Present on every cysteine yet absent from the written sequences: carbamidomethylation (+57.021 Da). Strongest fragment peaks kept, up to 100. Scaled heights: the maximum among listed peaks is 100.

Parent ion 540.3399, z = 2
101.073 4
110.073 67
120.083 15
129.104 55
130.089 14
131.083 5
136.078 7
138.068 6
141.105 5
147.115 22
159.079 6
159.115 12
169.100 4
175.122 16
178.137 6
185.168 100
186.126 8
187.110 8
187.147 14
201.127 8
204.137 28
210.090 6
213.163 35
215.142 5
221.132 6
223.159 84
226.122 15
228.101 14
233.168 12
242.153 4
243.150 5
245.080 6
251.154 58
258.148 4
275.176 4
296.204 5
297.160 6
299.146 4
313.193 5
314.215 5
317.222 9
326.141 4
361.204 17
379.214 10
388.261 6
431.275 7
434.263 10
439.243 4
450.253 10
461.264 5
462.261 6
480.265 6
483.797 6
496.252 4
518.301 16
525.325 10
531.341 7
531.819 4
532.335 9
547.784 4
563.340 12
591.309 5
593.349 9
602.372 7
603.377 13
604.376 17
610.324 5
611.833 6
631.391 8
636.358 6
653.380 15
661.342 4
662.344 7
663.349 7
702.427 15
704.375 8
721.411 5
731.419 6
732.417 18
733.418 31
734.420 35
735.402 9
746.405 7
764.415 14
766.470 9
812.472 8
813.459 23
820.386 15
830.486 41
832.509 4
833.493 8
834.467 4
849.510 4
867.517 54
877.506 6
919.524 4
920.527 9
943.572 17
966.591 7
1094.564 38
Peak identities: y1 (147.115); y2 (275.176); y3 (388.261); y4 (525.325); y5 (653.380); y6 (766.470); y7 (867.517); y7++ (434.263); y8 (966.591); y8++ (483.797); b2 (213.163); b3 (314.215); y1-H2O (129.104); y1-NH3 (130.089); y2-NH3 (258.148); y5-NH3 (636.358); y7-H2O (849.510); b3-H2O (296.204); a2 (185.168); prec-H2O++ (531.341); internal-TIQH (480.265); imm. Q (101.073); imm. H (110.073)
Match: IVTIQHLQK (99%)
Calculated mass: 1078.6499 Da | Cleavages seen: 8 of 8 | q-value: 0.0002 | From protein: ABC transporter (ATP-binding protein) efflux of cationic peptides bacitracin ABC efflux transporter (yxdL, A0A1D2L950)
Probable co-eluting peptide: HIQAISNLGK (2+), giving y2 (204.137); b2 (251.154); y3 (317.222); b3 (379.214); b4 (450.253); y5 (518.301); b5 (563.340); y6 (631.391); y7 (702.427); b7 (764.415); y8 (830.486); b8 (877.506); y9 (943.572)

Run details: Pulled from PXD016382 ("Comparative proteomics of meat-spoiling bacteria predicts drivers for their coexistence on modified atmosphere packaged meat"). Experimental condition: material: bacterial cells; medium: meat simulation medium; time: exponential growth phase. Enzymatic digestion was performed using trypsin. Run on Q Exactive HF-X, fragmented with HCD.